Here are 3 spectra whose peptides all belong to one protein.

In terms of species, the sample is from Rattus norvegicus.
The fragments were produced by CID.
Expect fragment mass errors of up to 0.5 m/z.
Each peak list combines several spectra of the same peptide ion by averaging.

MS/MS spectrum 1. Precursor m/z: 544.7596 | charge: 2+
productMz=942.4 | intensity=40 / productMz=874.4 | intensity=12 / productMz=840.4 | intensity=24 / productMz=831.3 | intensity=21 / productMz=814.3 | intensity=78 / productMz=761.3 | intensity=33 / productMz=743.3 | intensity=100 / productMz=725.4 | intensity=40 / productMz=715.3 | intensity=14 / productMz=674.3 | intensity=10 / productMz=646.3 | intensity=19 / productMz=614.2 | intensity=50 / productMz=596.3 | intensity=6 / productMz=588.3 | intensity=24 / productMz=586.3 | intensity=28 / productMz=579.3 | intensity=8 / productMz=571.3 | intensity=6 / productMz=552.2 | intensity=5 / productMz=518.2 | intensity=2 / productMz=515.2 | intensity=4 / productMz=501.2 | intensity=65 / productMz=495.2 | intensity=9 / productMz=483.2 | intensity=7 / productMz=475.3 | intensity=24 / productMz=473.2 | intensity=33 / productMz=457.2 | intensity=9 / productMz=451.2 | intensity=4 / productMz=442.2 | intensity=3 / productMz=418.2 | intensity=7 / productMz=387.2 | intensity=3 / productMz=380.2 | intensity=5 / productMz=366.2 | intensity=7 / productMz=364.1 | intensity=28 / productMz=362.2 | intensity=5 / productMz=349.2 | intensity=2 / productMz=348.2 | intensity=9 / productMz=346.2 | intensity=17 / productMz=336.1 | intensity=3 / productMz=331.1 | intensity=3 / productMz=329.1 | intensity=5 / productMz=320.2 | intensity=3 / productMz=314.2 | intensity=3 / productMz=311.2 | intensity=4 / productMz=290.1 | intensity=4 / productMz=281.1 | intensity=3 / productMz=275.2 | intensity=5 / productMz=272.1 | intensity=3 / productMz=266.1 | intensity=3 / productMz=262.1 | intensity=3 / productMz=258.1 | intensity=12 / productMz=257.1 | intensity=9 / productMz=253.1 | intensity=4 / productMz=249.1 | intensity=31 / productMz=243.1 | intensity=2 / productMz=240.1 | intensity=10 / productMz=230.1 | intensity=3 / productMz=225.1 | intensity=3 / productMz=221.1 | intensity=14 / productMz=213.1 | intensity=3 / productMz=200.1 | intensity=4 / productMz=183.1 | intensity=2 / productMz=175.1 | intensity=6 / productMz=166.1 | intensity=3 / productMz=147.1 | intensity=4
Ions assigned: 147.1: y1 +K, 275.2: y2 +Q, 346.2: y3 +A, 475.3: y4 +E, 588.3: y5 +L, 725.4: y6 +H, 840.4: y7 +D, 249.1: b2 +Q(pyro)H, 364.1: b3 +D, 501.2: b4 +H, 614.2: b5 +L, 743.3: b6 +E, 814.3: b7 +A, 942.4: b8 +Q, 257.1: y2-H2O, 258.1: y2-NH3, 329.1: y3-NH3, 457.2: y4-H2O, 571.3: y5-NH3, 483.2: b4-H2O, 596.3: b5-H2O, 221.1: a2, 336.1: a3, 586.3: a5, 715.3: a6
Shortlist:
#1 Q(pyro)HDHLEAQK | 99%

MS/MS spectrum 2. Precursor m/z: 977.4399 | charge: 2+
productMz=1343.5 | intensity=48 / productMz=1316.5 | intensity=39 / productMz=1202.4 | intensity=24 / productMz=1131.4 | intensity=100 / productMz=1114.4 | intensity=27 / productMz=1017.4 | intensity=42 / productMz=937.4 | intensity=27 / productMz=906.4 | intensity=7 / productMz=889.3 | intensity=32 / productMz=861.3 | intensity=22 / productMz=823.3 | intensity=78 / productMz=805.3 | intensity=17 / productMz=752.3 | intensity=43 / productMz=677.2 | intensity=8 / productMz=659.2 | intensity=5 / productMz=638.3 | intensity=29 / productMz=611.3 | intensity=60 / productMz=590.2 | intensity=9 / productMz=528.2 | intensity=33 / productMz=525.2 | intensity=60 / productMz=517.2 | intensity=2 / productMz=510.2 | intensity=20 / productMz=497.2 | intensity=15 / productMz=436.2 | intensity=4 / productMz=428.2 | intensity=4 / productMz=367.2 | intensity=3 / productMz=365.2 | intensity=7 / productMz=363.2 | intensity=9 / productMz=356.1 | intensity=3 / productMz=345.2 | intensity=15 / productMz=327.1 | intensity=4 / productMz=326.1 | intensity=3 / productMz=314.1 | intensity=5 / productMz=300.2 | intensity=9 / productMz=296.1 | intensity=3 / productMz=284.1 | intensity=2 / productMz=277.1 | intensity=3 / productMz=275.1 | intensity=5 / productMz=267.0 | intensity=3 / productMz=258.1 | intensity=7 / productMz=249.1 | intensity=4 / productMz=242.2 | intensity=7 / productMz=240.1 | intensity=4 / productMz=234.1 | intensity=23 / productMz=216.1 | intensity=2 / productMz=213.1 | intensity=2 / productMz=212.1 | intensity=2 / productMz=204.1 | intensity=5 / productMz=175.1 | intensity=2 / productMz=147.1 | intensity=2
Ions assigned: 147.1: y1 +K, 234.1: y2 +S, 363.2: y3 +E, 510.2: y4 +F, 611.3: y5 +T, 823.3: y7 +PD, 937.4: y8 +N, 1202.4: y10 +HQ, 1316.5: y11 +N, 659.2: y11^2, 525.2: b4, 638.3: b5 +L, 752.3: b6 +N, 889.3: b7 +H, 1017.4: b8 +Q, 1131.4: b9 +N, 1343.5: b11 +PD, 216.1: y2-H2O, 345.2: y3-H2O, 805.3: y7-H2O, 242.2: b2-NH3, 1114.4: b9-NH3, 497.2: a4, 861.3: a7
Shortlist:
#1 Q(pyro)FEHLNHQNPDTFESK | 99%

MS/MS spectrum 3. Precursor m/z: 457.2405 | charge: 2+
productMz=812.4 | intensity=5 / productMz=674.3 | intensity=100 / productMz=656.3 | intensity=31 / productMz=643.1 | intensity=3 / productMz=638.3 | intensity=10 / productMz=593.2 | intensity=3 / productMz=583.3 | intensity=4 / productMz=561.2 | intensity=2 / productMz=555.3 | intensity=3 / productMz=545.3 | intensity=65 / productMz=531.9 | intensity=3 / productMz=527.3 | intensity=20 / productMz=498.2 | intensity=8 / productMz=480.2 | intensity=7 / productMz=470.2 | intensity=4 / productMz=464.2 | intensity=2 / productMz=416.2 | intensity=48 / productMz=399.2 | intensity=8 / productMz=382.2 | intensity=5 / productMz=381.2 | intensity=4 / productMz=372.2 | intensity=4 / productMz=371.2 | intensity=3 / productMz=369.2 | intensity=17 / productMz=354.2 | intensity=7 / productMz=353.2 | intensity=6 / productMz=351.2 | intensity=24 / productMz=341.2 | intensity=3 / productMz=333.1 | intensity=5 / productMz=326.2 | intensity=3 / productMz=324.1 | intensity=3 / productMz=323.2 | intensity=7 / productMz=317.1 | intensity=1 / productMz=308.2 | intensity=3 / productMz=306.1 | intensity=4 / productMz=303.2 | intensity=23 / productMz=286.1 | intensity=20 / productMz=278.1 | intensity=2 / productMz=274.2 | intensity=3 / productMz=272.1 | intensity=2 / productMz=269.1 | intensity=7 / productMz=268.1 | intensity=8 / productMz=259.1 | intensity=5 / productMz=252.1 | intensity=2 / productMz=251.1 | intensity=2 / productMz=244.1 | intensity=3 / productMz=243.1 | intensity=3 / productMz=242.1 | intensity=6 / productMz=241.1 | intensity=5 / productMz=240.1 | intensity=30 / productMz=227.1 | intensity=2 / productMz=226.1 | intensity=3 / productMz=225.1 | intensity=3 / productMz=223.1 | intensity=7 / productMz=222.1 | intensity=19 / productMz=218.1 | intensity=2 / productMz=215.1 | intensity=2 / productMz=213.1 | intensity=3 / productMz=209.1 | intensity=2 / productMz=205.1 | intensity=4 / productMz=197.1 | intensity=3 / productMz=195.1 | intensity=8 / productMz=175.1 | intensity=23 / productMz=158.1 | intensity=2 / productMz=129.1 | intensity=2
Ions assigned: 175.1: y1 +R, 303.2: y2 +Q, 416.2: y3 +L, 545.3: y4 +E, 674.3: y5 +E, 240.1: b2 +Q(pyro)K, 369.2: b3 +E, 498.2: b4 +E, 158.1: y1-NH3, 286.1: y2-NH3, 399.2: y3-NH3, 527.3: y4-H2O, 656.3: y5-H2O, 222.1: b2-H2O, 351.2: b3-H2O, 480.2: b4-H2O, 593.2: b5-H2O, 341.2: a3, 470.2: a4, 583.3: a5
Shortlist:
#1 Q(pyro)KEELQR | 99%

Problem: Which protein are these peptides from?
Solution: Nucleobindin-2 (Nucb2, Q9JI85).

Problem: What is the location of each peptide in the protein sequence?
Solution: QFEHLNHQNPDTFESK (138-153), QKEELQR (371-377), QHDHLEAQK (378-386).

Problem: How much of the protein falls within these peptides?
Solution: The peptides cover 32 of the 420 residues, i.e. 8%.